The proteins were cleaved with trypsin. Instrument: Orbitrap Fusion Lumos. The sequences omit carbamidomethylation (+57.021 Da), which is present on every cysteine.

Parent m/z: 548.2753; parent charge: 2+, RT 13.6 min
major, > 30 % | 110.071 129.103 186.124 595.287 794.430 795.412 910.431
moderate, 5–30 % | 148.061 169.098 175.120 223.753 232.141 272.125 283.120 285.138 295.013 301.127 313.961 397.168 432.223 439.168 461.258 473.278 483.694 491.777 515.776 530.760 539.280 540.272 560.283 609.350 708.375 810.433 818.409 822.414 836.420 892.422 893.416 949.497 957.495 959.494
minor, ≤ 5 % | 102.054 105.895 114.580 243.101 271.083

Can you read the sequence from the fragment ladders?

A neutral mass of 1094.536 Da follows from the precursor at m/z 548.2753 with charge 2+.

y series | from C-terminus | start H2O + H+ (19.018):
y1 175.120: +156.102 = R
y2 232.141: +57.021 = G
y4 432.223: +200.082 = a mass that would fit A + E
y5 595.287: +163.064 = Y
y6 708.375: +113.088 = L/I
y7 795.412: +87.037 = S
y8 910.431: +115.019 = D
End of the y ladder to MH+: 185.11 = a mass that would fit G + K

What the steps support is <185.11>DSLY<200.082>GR; they leave the rest open. Read L as L or I.

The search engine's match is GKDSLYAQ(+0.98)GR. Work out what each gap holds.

GK weighs 185.116, for the gap of 185.11.
AQ(+0.98) weighs 200.080, for the gap of 200.082.
The peptide's calculated mass is 1094.536 Da.

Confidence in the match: very strong
Assignments: y1 (175.120), y2 (232.141), y4 (432.223), y5 (595.287), y6 (708.375), y7 (795.412), y8 (910.431), b2 (186.124), y8-H2O (892.422), y8-NH3 (893.416), b2-NH3 (169.098), parent-H2O++ (539.280)